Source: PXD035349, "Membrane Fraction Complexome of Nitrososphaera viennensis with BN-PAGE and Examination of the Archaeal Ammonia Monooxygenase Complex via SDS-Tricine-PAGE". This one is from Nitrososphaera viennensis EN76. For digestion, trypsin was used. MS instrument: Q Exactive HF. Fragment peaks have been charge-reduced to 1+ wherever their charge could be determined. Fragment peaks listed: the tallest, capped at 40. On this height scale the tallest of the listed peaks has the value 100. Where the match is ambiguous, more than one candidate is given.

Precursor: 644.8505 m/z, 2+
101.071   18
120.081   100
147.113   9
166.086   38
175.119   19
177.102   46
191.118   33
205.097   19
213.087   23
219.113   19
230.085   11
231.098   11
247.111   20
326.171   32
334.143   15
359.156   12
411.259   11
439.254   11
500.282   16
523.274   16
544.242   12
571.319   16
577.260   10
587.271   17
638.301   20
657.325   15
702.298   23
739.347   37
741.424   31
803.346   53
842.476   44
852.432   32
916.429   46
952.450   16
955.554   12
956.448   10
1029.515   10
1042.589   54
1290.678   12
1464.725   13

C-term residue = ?
R, arginine.

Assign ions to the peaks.
175.12 (y1 +R), 500.28 (y4 +PEV), 571.32 (y5 +A), 741.42 (y7 +GL), 842.48 (y8 +T), 955.55 (y9 +L), 1042.59 (y10 +S), 247.11 (b2 +VM[+15.9949]), 334.14 (b3 +S), 219.11 (a2), 326.17 (internal-PEV)

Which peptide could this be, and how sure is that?
VM[+15.9949]SLTGLAPEVR
Reliability: high

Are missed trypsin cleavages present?
None.